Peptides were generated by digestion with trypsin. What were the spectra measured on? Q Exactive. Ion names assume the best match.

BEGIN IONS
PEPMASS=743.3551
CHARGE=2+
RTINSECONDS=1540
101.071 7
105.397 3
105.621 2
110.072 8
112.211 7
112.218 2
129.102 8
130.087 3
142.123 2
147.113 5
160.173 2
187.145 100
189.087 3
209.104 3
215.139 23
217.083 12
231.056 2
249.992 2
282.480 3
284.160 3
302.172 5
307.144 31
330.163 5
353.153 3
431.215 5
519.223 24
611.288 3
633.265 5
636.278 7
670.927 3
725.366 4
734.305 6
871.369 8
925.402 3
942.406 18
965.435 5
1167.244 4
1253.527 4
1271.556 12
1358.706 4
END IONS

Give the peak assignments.
110.072 = Imm-H, 129.102 = y(1)-H2O, 130.087 = y(1)-NH3, 147.113 = y(1), 187.145 = a(2), 189.087 = internal SE-CO, 209.104 = internal AH, 215.139 = b(2), 217.083 = internal SE, 284.160 = b(3)-H2O, 302.172 = b(3), 307.144 = y(2), 330.163 = internal ISE, 431.215 = b(4), 519.223 = y(4), 633.265 = y(5), 636.278 = y(11) 2+, 734.305 = y(6), 871.369 = y(7), 942.406 = y(8), 1271.556 = y(11)

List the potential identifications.
1. TISEIAHTNPDC(+57.02)K, probability 0.99

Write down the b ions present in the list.
b2, b3 and b4.